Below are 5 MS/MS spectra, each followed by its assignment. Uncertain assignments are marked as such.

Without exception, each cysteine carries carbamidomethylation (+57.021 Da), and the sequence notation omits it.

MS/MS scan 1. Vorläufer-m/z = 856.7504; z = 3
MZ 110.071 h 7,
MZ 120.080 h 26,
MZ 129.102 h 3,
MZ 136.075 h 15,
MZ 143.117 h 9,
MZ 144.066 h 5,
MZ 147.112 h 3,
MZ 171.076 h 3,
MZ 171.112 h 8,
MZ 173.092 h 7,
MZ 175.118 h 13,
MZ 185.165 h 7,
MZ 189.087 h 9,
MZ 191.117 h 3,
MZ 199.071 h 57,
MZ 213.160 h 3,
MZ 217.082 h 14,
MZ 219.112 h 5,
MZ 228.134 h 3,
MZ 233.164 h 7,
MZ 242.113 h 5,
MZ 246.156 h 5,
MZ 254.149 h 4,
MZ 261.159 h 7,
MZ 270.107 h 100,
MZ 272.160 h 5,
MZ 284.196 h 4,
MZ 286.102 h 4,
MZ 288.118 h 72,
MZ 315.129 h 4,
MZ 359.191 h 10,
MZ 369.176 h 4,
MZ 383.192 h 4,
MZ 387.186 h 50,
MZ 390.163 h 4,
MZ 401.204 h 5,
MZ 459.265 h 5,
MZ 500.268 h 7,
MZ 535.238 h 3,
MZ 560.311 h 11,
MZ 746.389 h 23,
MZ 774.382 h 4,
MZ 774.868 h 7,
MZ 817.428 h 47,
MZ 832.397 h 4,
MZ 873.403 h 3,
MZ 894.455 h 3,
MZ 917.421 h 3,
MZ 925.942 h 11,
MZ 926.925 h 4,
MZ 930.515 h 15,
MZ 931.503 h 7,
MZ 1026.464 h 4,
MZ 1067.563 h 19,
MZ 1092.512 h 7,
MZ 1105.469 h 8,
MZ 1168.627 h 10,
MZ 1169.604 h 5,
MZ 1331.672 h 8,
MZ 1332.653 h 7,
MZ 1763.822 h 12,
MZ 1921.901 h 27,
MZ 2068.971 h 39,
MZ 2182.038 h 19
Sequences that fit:
1. DAVVLFASTDSEYTHLAWTNVAR as its M+2 isotope | 90%
Elemental formula: C115H172N30O37
Source protein: thioredoxin-dependent peroxiredoxin (DASC09_050550, A0AAV5QU28)
Position in protein: 66-88
Residues whose order the peaks leave open: D1-V4, T9-D10, S11-E12, N20-V21
Fragment annotation:
MZ 110.071 h 7 assignment immonium H,
MZ 120.080 h 26 assignment immonium F,
MZ 129.102 h 3 assignment unassigned,
MZ 136.075 h 15 assignment immonium Y,
MZ 143.117 h 9 assignment internal AV-CO,
MZ 144.066 h 5 assignment unassigned,
MZ 147.112 h 3 assignment unassigned,
MZ 171.076 h 3 assignment internal ST-H2O,
MZ 171.112 h 8 assignment internal AV,
MZ 173.092 h 7 assignment unassigned,
MZ 175.118 h 13 assignment y1,
MZ 185.165 h 7 assignment internal VL-CO,
MZ 189.087 h 9 assignment internal ST,
MZ 191.117 h 3 assignment internal FA-CO,
MZ 199.071 h 57 assignment internal TD-H2O,
MZ 213.160 h 3 assignment internal VL,
MZ 217.082 h 14 assignment internal TD,
MZ 219.112 h 5 assignment internal FA,
MZ 228.134 h 3 assignment unassigned,
MZ 233.164 h 7 assignment internal LF-CO,
MZ 242.113 h 5 assignment unassigned,
MZ 246.156 h 5 assignment y2,
MZ 254.149 h 4 assignment unassigned,
MZ 261.159 h 7 assignment internal LF,
MZ 270.107 h 100 assignment unassigned,
MZ 272.160 h 5 assignment unassigned,
MZ 284.196 h 4 assignment unassigned,
MZ 286.102 h 4 assignment unassigned,
MZ 288.118 h 72 assignment unassigned,
MZ 315.129 h 4 assignment unassigned,
MZ 359.191 h 10 assignment unassigned,
MZ 369.176 h 4 assignment unassigned,
MZ 383.192 h 4 assignment unassigned,
MZ 387.186 h 50 assignment unassigned,
MZ 390.163 h 4 assignment unassigned,
MZ 401.204 h 5 assignment unassigned,
MZ 459.265 h 5 assignment y4,
MZ 500.268 h 7 assignment unassigned,
MZ 535.238 h 3 assignment unassigned,
MZ 560.311 h 11 assignment y5,
MZ 746.389 h 23 assignment y6,
MZ 774.382 h 4 assignment y13^2+,
MZ 774.868 h 7 assignment unassigned,
MZ 817.428 h 47 assignment y7,
MZ 832.397 h 4 assignment unassigned,
MZ 873.403 h 3 assignment y15-H2O^2+,
MZ 894.455 h 3 assignment unassigned,
MZ 917.421 h 3 assignment y16-NH3^2+,
MZ 925.942 h 11 assignment y16^2+,
MZ 926.925 h 4 assignment unassigned,
MZ 930.515 h 15 assignment y8,
MZ 931.503 h 7 assignment unassigned,
MZ 1026.464 h 4 assignment y18-NH3^2+,
MZ 1067.563 h 19 assignment y9,
MZ 1092.512 h 7 assignment unassigned,
MZ 1105.469 h 8 assignment unassigned,
MZ 1168.627 h 10 assignment y10,
MZ 1169.604 h 5 assignment unassigned,
MZ 1331.672 h 8 assignment y11,
MZ 1332.653 h 7 assignment unassigned,
MZ 1763.822 h 12 assignment y15,
MZ 1921.901 h 27 assignment y17,
MZ 2068.971 h 39 assignment y18,
MZ 2182.038 h 19 assignment y19

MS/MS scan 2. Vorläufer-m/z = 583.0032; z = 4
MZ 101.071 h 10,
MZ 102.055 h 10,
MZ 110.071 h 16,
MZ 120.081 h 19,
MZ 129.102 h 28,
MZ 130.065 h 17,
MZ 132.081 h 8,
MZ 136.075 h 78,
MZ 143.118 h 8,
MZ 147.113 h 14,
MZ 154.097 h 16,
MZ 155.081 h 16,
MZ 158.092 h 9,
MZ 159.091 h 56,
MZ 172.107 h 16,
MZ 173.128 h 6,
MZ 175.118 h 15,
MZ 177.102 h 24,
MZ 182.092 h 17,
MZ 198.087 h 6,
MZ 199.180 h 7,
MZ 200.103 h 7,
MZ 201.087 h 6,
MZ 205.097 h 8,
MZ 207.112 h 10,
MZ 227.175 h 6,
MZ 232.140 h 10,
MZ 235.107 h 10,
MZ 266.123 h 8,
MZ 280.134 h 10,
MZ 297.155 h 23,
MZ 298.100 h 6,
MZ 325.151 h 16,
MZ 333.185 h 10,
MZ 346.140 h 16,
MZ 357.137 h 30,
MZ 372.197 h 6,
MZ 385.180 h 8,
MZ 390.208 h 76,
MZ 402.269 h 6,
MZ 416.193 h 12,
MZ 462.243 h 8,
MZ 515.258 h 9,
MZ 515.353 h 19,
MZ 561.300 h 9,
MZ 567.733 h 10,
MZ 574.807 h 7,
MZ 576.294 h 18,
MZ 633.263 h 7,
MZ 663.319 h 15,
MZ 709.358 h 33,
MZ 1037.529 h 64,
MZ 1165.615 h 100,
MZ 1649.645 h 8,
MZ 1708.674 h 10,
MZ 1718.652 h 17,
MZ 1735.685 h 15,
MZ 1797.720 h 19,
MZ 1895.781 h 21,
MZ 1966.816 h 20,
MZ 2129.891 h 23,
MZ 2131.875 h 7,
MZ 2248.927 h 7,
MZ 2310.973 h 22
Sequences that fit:
1. QAYAVAENAGHQTSAESWGTGR + a calcium ion in place of two protons (+37.947 Da) (site open) | 40%
Fragment annotation:
MZ 101.071 h 10 assignment a1,
MZ 102.055 h 10 assignment immonium E,
MZ 110.071 h 16 assignment immonium H,
MZ 120.081 h 19 assignment unassigned,
MZ 129.102 h 28 assignment unassigned,
MZ 130.065 h 17 assignment unassigned,
MZ 132.081 h 8 assignment unassigned,
MZ 136.075 h 78 assignment immonium Y,
MZ 143.118 h 8 assignment unassigned,
MZ 147.113 h 14 assignment unassigned,
MZ 154.097 h 16 assignment unassigned,
MZ 155.081 h 16 assignment unassigned,
MZ 158.092 h 9 assignment y1-NH3,
MZ 159.091 h 56 assignment immonium W,
MZ 172.107 h 16 assignment a2,
MZ 173.128 h 6 assignment unassigned,
MZ 175.118 h 15 assignment y1,
MZ 177.102 h 24 assignment unassigned,
MZ 182.092 h 17 assignment b2-H2O,
MZ 198.087 h 6 assignment unassigned,
MZ 199.180 h 7 assignment unassigned,
MZ 200.103 h 7 assignment b2,
MZ 201.087 h 6 assignment internal AE,
MZ 205.097 h 8 assignment unassigned,
MZ 207.112 h 10 assignment internal AY-CO,
MZ 227.175 h 6 assignment unassigned,
MZ 232.140 h 10 assignment y2,
MZ 235.107 h 10 assignment internal AY,
MZ 266.123 h 8 assignment internal HQ,
MZ 280.134 h 10 assignment y5-NH3^2+,
MZ 297.155 h 23 assignment unassigned,
MZ 298.100 h 6 assignment unassigned,
MZ 325.151 h 16 assignment unassigned,
MZ 333.185 h 10 assignment y3,
MZ 346.140 h 16 assignment b3-NH3,
MZ 357.137 h 30 assignment unassigned,
MZ 372.197 h 6 assignment y4-H2O,
MZ 385.180 h 8 assignment unassigned,
MZ 390.208 h 76 assignment y4,
MZ 402.269 h 6 assignment unassigned,
MZ 416.193 h 12 assignment b4-H2O,
MZ 462.243 h 8 assignment unassigned,
MZ 515.258 h 9 assignment b5-H2O,
MZ 515.353 h 19 assignment unassigned,
MZ 561.300 h 9 assignment unassigned,
MZ 567.733 h 10 assignment unassigned,
MZ 574.807 h 7 assignment unassigned,
MZ 576.294 h 18 assignment y5,
MZ 633.263 h 7 assignment unassigned,
MZ 663.319 h 15 assignment y6,
MZ 709.358 h 33 assignment unassigned,
MZ 1037.529 h 64 assignment unassigned,
MZ 1165.615 h 100 assignment unassigned,
MZ 1649.645 h 8 assignment b16-NH3,
MZ 1708.674 h 10 assignment y16-NH3,
MZ 1718.652 h 17 assignment unassigned,
MZ 1735.685 h 15 assignment b17-H2O,
MZ 1797.720 h 19 assignment unassigned,
MZ 1895.781 h 21 assignment y18,
MZ 1966.816 h 20 assignment y19,
MZ 2129.891 h 23 assignment y20,
MZ 2131.875 h 7 assignment unassigned,
MZ 2248.927 h 7 assignment unassigned,
MZ 2310.973 h 22 assignment unassigned

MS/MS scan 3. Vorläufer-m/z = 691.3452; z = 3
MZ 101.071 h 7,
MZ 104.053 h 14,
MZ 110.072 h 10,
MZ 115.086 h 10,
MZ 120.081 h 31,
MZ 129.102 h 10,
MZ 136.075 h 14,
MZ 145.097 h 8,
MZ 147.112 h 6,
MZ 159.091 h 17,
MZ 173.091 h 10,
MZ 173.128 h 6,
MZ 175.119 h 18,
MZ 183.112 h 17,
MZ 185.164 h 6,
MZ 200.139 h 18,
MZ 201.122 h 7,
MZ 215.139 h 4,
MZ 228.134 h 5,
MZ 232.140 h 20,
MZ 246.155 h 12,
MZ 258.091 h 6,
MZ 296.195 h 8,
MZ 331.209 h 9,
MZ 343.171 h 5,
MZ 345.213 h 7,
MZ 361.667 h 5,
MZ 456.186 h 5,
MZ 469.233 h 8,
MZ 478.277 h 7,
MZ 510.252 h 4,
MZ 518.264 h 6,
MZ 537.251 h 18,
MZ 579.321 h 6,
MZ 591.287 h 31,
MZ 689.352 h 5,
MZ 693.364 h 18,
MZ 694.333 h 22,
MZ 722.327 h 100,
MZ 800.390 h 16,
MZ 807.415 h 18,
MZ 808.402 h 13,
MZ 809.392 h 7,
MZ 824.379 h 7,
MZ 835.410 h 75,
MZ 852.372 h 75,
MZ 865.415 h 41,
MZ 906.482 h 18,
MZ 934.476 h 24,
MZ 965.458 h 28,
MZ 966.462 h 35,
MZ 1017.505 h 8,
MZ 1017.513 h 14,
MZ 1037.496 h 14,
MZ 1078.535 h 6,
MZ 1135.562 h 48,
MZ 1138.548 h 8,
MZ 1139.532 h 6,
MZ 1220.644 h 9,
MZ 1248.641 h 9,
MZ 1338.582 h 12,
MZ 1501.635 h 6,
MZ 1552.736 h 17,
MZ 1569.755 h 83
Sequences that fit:
1. RGE(+14.02)AFM(+15.99)LVTATGDNTFVGR | 45%
2. R(+14.02)GEAFM(+15.99)LVTATGDNTFVGR | 30%
The doubt is over which residue is modified.
Fragment annotation (best match):
MZ 101.071 h 7 assignment unassigned,
MZ 104.053 h 14 assignment immonium M,
MZ 110.072 h 10 assignment unassigned,
MZ 115.086 h 10 assignment unassigned,
MZ 120.081 h 31 assignment immonium F,
MZ 129.102 h 10 assignment unassigned,
MZ 136.075 h 14 assignment unassigned,
MZ 145.097 h 8 assignment internal TA-CO,
MZ 147.112 h 6 assignment unassigned,
MZ 159.091 h 17 assignment unassigned,
MZ 173.091 h 10 assignment internal TA,
MZ 173.128 h 6 assignment internal VT-CO,
MZ 175.119 h 18 assignment y1,
MZ 183.112 h 17 assignment internal VT-H2O,
MZ 185.164 h 6 assignment unassigned,
MZ 200.139 h 18 assignment unassigned,
MZ 201.122 h 7 assignment internal VT,
MZ 215.139 h 4 assignment unassigned,
MZ 228.134 h 5 assignment unassigned,
MZ 232.140 h 20 assignment y2,
MZ 246.155 h 12 assignment unassigned,
MZ 258.091 h 6 assignment unassigned,
MZ 296.195 h 8 assignment unassigned,
MZ 331.209 h 9 assignment y3,
MZ 343.171 h 5 assignment unassigned,
MZ 345.213 h 7 assignment unassigned,
MZ 361.667 h 5 assignment b6^2+,
MZ 456.186 h 5 assignment unassigned,
MZ 469.233 h 8 assignment unassigned,
MZ 478.277 h 7 assignment y4,
MZ 510.252 h 4 assignment y10-H2O^2+,
MZ 518.264 h 6 assignment b9^2+,
MZ 537.251 h 18 assignment unassigned,
MZ 579.321 h 6 assignment y5,
MZ 591.287 h 31 assignment unassigned,
MZ 689.352 h 5 assignment unassigned,
MZ 693.364 h 18 assignment y6,
MZ 694.333 h 22 assignment a6,
MZ 722.327 h 100 assignment b6,
MZ 800.390 h 16 assignment unassigned,
MZ 807.415 h 18 assignment a7,
MZ 808.402 h 13 assignment y7,
MZ 809.392 h 7 assignment unassigned,
MZ 824.379 h 7 assignment unassigned,
MZ 835.410 h 75 assignment b7,
MZ 852.372 h 75 assignment unassigned,
MZ 865.415 h 41 assignment y8,
MZ 906.482 h 18 assignment a8,
MZ 934.476 h 24 assignment b8,
MZ 965.458 h 28 assignment unassigned,
MZ 966.462 h 35 assignment y9,
MZ 1017.505 h 8 assignment unassigned,
MZ 1017.513 h 14 assignment b9-H2O,
MZ 1037.496 h 14 assignment y10,
MZ 1078.535 h 6 assignment unassigned,
MZ 1135.562 h 48 assignment unassigned,
MZ 1138.548 h 8 assignment y11,
MZ 1139.532 h 6 assignment unassigned,
MZ 1220.644 h 9 assignment unassigned,
MZ 1248.641 h 9 assignment unassigned,
MZ 1338.582 h 12 assignment unassigned,
MZ 1501.635 h 6 assignment unassigned,
MZ 1552.736 h 17 assignment unassigned,
MZ 1569.755 h 83 assignment unassigned

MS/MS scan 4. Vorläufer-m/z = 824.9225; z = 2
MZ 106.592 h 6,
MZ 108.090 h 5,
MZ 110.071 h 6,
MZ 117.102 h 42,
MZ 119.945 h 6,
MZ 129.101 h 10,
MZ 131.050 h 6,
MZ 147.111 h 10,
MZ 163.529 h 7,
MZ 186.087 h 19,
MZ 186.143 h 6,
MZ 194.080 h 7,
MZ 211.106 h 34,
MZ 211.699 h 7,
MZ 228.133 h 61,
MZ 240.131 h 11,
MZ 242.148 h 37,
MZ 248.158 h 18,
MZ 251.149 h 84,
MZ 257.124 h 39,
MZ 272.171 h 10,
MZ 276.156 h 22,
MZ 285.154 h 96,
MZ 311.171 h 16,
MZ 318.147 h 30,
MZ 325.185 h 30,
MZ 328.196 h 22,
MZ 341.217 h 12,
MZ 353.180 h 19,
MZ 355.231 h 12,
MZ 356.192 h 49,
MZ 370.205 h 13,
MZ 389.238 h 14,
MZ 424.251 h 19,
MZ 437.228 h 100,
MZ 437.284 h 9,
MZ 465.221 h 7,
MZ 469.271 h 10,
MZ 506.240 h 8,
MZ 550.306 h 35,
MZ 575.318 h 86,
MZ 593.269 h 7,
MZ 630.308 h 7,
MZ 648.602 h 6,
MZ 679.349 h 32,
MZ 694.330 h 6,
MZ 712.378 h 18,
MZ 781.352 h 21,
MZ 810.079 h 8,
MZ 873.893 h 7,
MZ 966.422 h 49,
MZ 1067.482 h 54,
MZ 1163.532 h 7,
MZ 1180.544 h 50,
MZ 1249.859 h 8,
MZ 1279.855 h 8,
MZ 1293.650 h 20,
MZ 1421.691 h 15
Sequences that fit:
1. VQGAILTGQSTSEETK | 99%
Elemental formula: C68H117N19O28
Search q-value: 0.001
Source protein: non-chaperonin molecular chaperone ATPase (DASC09_016830, A0AAV5QHV0)
Position in protein: 375-390
Residues whose order the peaks leave open: V1-Q2, G8-Q9
Fragment annotation:
MZ 106.592 h 6 assignment unassigned,
MZ 108.090 h 5 assignment unassigned,
MZ 110.071 h 6 assignment unassigned,
MZ 117.102 h 42 assignment unassigned,
MZ 119.945 h 6 assignment unassigned,
MZ 129.101 h 10 assignment y1-H2O,
MZ 131.050 h 6 assignment unassigned,
MZ 147.111 h 10 assignment y1,
MZ 163.529 h 7 assignment unassigned,
MZ 186.087 h 19 assignment unassigned,
MZ 186.143 h 6 assignment unassigned,
MZ 194.080 h 7 assignment unassigned,
MZ 211.106 h 34 assignment b2-NH3,
MZ 211.699 h 7 assignment unassigned,
MZ 228.133 h 61 assignment b2,
MZ 240.131 h 11 assignment unassigned,
MZ 242.148 h 37 assignment internal GAI,
MZ 248.158 h 18 assignment y2,
MZ 251.149 h 84 assignment unassigned,
MZ 257.124 h 39 assignment internal QGA,
MZ 272.171 h 10 assignment unassigned,
MZ 276.156 h 22 assignment unassigned,
MZ 285.154 h 96 assignment b3,
MZ 311.171 h 16 assignment unassigned,
MZ 318.147 h 30 assignment unassigned,
MZ 325.185 h 30 assignment unassigned,
MZ 328.196 h 22 assignment a4,
MZ 341.217 h 12 assignment unassigned,
MZ 353.180 h 19 assignment unassigned,
MZ 355.231 h 12 assignment internal GAIL,
MZ 356.192 h 49 assignment b4,
MZ 370.205 h 13 assignment internal QGAI,
MZ 389.238 h 14 assignment unassigned,
MZ 424.251 h 19 assignment unassigned,
MZ 437.228 h 100 assignment unassigned,
MZ 437.284 h 9 assignment unassigned,
MZ 465.221 h 7 assignment unassigned,
MZ 469.271 h 10 assignment b5,
MZ 506.240 h 8 assignment y4,
MZ 550.306 h 35 assignment unassigned,
MZ 575.318 h 86 assignment unassigned,
MZ 593.269 h 7 assignment y5,
MZ 630.308 h 7 assignment unassigned,
MZ 648.602 h 6 assignment unassigned,
MZ 679.349 h 32 assignment unassigned,
MZ 694.330 h 6 assignment y6,
MZ 712.378 h 18 assignment unassigned,
MZ 781.352 h 21 assignment y7,
MZ 810.079 h 8 assignment unassigned,
MZ 873.893 h 7 assignment unassigned,
MZ 966.422 h 49 assignment y9,
MZ 1067.482 h 54 assignment y10,
MZ 1163.532 h 7 assignment y11-NH3,
MZ 1180.544 h 50 assignment y11,
MZ 1249.859 h 8 assignment unassigned,
MZ 1279.855 h 8 assignment unassigned,
MZ 1293.650 h 20 assignment y12,
MZ 1421.691 h 15 assignment y14

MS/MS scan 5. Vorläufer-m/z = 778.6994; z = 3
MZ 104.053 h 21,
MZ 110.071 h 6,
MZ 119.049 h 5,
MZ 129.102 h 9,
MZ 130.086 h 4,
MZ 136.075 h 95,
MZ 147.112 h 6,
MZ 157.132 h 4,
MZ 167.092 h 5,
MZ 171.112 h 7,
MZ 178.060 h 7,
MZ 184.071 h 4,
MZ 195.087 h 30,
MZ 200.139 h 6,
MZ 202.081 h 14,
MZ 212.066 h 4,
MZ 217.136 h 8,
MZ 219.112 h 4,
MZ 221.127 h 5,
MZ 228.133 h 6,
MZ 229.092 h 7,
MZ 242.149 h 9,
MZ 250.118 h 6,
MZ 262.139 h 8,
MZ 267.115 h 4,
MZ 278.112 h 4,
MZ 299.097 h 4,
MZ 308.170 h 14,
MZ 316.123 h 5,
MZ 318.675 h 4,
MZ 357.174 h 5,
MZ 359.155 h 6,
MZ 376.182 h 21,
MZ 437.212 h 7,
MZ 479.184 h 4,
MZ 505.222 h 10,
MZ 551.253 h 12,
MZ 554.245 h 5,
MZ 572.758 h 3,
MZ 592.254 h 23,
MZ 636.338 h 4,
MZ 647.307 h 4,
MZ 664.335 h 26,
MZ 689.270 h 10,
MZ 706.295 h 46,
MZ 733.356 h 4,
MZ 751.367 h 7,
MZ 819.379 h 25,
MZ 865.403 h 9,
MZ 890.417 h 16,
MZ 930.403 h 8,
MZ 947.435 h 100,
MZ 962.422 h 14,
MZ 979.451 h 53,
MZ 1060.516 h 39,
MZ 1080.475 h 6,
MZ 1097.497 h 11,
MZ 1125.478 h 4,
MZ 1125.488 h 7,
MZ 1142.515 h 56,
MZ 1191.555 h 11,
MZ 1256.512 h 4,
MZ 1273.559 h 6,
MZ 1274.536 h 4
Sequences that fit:
1. GHLQ(+0.98)NISNNYMIGAINSENDK as its M+1 isotope | 80%
2. GHLQN(+0.98)ISNNYMIGAINSENDK as its M+1 isotope | 10%
Source protein: Aconitate hydratase, mitochondrial (DASC09_030410, A0AAV5QMB7)
Position in protein: 610-630
Fragment annotation (best match):
MZ 104.053 h 21 assignment immonium M,
MZ 110.071 h 6 assignment immonium H,
MZ 119.049 h 5 assignment unassigned,
MZ 129.102 h 9 assignment y1-H2O,
MZ 130.086 h 4 assignment y1-NH3,
MZ 136.075 h 95 assignment immonium Y,
MZ 147.112 h 6 assignment y1,
MZ 157.132 h 4 assignment unassigned,
MZ 167.092 h 5 assignment a2,
MZ 171.112 h 7 assignment internal IG,
MZ 178.060 h 7 assignment unassigned,
MZ 184.071 h 4 assignment internal SN-H2O,
MZ 195.087 h 30 assignment b2,
MZ 200.139 h 6 assignment internal NI-CO,
MZ 202.081 h 14 assignment internal SN,
MZ 212.066 h 4 assignment unassigned,
MZ 217.136 h 8 assignment unassigned,
MZ 219.112 h 4 assignment b4^2+,
MZ 221.127 h 5 assignment unassigned,
MZ 228.133 h 6 assignment internal NI,
MZ 229.092 h 7 assignment internal NN,
MZ 242.149 h 9 assignment internal IGA,
MZ 250.118 h 6 assignment internal NY-CO,
MZ 262.139 h 8 assignment y2,
MZ 267.115 h 4 assignment unassigned,
MZ 278.112 h 4 assignment internal NY,
MZ 299.097 h 4 assignment unassigned,
MZ 308.170 h 14 assignment b3,
MZ 316.123 h 5 assignment internal SNN,
MZ 318.675 h 4 assignment unassigned,
MZ 357.174 h 5 assignment internal LQ(+0.98)N,
MZ 359.155 h 6 assignment y3-NH3,
MZ 376.182 h 21 assignment y3,
MZ 437.212 h 7 assignment b4,
MZ 479.184 h 4 assignment internal SNNY,
MZ 505.222 h 10 assignment y4,
MZ 551.253 h 12 assignment b5,
MZ 554.245 h 5 assignment unassigned,
MZ 572.758 h 3 assignment unassigned,
MZ 592.254 h 23 assignment y5,
MZ 636.338 h 4 assignment a6,
MZ 647.307 h 4 assignment b6-NH3,
MZ 664.335 h 26 assignment b6,
MZ 689.270 h 10 assignment y6-NH3,
MZ 706.295 h 46 assignment y6,
MZ 733.356 h 4 assignment b7-H2O,
MZ 751.367 h 7 assignment b7,
MZ 819.379 h 25 assignment y7,
MZ 865.403 h 9 assignment b8,
MZ 890.417 h 16 assignment y8,
MZ 930.403 h 8 assignment y9-NH3,
MZ 947.435 h 100 assignment y9,
MZ 962.422 h 14 assignment b9-NH3,
MZ 979.451 h 53 assignment b9,
MZ 1060.516 h 39 assignment y10,
MZ 1080.475 h 6 assignment unassigned,
MZ 1097.497 h 11 assignment unassigned,
MZ 1125.478 h 4 assignment unassigned,
MZ 1125.488 h 7 assignment b10-NH3,
MZ 1142.515 h 56 assignment b10,
MZ 1191.555 h 11 assignment y11,
MZ 1256.512 h 4 assignment b11-NH3,
MZ 1273.559 h 6 assignment b11,
MZ 1274.536 h 4 assignment unassigned

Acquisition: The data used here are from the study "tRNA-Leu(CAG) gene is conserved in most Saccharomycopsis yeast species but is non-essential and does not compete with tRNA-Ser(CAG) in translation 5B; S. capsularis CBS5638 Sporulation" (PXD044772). This sample is of Saccharomycopsis capsularis origin. The study asks whether the conserved tRNA-Leu(CAG) gene in Saccharomycopsis yeasts causes CUG codons to be read as leucine as well as serine, especially during meiosis and sporulation. This dataset holds label-free proteomics of sporulating Saccharomycopsis capsularis CBS5638 cultures, processed either as column-fractionated peptides or as whole cell lysates. The aim is to detect which amino acid is found at CUG codon sites. Digestion of the proteins employed trypsin. Data were collected on Q Exactive. Fragment peaks have been charge-reduced to 1+ wherever their charge could be determined.